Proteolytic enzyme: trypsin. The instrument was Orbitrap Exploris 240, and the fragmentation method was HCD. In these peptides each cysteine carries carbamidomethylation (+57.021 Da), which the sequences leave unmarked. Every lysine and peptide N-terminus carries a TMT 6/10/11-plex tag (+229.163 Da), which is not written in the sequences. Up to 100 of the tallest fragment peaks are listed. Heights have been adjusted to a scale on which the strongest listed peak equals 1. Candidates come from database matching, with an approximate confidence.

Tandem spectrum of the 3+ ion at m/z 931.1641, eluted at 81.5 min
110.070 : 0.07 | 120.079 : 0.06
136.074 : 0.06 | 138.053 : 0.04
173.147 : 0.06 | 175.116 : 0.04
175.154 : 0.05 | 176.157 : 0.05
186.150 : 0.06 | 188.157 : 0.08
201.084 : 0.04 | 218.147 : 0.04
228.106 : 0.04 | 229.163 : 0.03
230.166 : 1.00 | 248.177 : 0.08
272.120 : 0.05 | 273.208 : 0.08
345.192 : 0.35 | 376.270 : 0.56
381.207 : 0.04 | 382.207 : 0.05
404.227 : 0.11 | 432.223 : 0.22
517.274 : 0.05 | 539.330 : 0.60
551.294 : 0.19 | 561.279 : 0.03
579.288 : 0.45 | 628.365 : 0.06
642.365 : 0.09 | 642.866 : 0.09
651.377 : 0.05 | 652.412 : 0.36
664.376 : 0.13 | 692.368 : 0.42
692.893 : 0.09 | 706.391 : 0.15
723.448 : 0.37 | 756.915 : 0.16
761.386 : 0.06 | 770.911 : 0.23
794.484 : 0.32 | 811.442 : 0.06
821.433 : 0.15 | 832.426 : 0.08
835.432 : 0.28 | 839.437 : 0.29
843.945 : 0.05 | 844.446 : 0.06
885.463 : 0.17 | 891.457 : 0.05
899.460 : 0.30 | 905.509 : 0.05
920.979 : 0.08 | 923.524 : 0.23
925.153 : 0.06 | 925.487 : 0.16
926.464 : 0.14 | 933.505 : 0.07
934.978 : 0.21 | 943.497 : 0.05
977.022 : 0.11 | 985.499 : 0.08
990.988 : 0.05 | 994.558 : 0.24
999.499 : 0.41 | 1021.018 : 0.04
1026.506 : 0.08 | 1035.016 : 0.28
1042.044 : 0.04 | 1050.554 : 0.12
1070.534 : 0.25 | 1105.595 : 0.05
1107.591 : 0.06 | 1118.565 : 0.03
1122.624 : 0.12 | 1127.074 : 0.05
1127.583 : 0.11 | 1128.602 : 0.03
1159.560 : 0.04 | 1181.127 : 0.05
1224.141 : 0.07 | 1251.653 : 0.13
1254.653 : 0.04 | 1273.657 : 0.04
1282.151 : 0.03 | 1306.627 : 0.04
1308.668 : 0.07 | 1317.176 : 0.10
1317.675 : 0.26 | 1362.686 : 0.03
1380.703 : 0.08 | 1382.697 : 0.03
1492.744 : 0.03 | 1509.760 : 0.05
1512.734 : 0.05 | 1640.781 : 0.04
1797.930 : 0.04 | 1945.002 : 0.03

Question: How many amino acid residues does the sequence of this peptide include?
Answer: Residue count: 18.

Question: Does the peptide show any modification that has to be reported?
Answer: No, there is none to report.

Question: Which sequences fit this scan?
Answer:
1. DSFIFSKQEEQAEAALYK: near certain

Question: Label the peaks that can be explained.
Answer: 120.079 = imm F | 136.074 = imm Y | 201.084 = internal AE | 230.166 = intact tag | 272.120 = internal AEA | 345.192 = b1 | 376.270 = y1 | 404.227 = a2 | 432.223 = b2 | 539.330 = y2 | 551.294 = a3 | 561.279 = b3-H2O | 579.288 = b3 | 642.365 = b7^2+ | 642.866 = b7^2+ isotope | 652.412 = y3 | 664.376 = a4 | 692.368 = b4 | 706.391 = b8^2+ | 723.448 = y4 | 770.911 = b9^2+ | 794.484 = y5 | 811.442 = a5 | 821.433 = b5-H2O | 835.432 = b10^2+ | 839.437 = b5 | 899.460 = b11^2+ | 905.509 = y6-H2O | 923.524 = y6 | 925.153 = precursor-H2O^3+ | 925.487 = precursor-NH3^3+ | 926.464 = b6 | 933.505 = y12^2+ | 934.978 = b12^2+ | 977.022 = y13^2+ | 990.988 = b13-NH3^2+ | 994.558 = y7 | 999.499 = b13^2+ | 1026.506 = b14-NH3^2+ | 1035.016 = b14^2+ | 1042.044 = y14-NH3^2+ | 1050.554 = y14^2+ | 1070.534 = b15^2+ | 1105.595 = y8-NH3 | 1118.565 = b16-NH3^2+ | 1122.624 = y8 | 1127.074 = b16^2+ | 1127.583 = b16^2+ isotope | 1224.141 = y17^2+ | 1251.653 = y9 | 1362.686 = y10-H2O | 1380.703 = y10